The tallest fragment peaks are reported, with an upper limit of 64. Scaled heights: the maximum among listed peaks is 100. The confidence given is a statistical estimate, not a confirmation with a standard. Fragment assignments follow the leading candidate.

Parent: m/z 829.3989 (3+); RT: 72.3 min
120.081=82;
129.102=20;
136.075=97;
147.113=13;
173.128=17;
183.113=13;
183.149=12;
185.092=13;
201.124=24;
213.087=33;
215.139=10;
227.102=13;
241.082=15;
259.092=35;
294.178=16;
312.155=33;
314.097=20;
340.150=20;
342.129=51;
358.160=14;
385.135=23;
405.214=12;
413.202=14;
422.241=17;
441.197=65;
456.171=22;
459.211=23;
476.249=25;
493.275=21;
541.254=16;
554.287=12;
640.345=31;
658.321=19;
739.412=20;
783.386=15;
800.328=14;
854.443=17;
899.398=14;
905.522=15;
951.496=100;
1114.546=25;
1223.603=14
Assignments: {"147.11": "y1 +K", "294.18": "y2 +F", "422.24": "y3 +Q", "493.28": "y4 +A", "640.35": "y5 +F", "739.41": "y6 +V", "854.44": "y7 +D", "951.50": "y8 +P", "476.25": "y8(2+)", "1114.55": "y9 +Y", "259.09": "b2 +EE", "358.16": "b3 +V", "459.21": "b4 +T", "800.33": "b7 +PED", "899.40": "b8 +V", "129.10": "y1-18", "405.21": "y3-17", "241.08": "b2-18", "340.15": "b3-18", "441.20": "b4-18", "173.13": "int VT-28", "183.11": "int VT-18", "185.09": "int PD-28", "201.12": "int VT", "213.09": "int PD", "227.10": "int PE", "312.16": "int PDV", "342.13": "int PED", "658.32": "int PDVFAQ", "120.08": "imm. F", "136.08": "imm. Y"}
Matches:
#1 EEVTPEDVLSAAMYPDVFAQFK (0.99)
Modified residues: none
Elemental formula: C113H168N24O37S
Theoretical neutral mass: 2485.1723 Da
Error: +1.0 ppm
Share of listed intensity explained: 84%
Backbone bonds with an ion: 14 of 21
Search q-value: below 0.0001

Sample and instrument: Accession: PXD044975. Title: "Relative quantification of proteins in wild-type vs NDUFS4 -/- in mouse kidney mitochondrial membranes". The origin of the sample is Mus musculus. Sample details: material: kidney mitochondrial membranes; genotype: wild type; health: healthy; time: age 4-5 weeks. The protease used was trypsin. The spectra come from Q Exactive HF, and fragmentation was by HCD.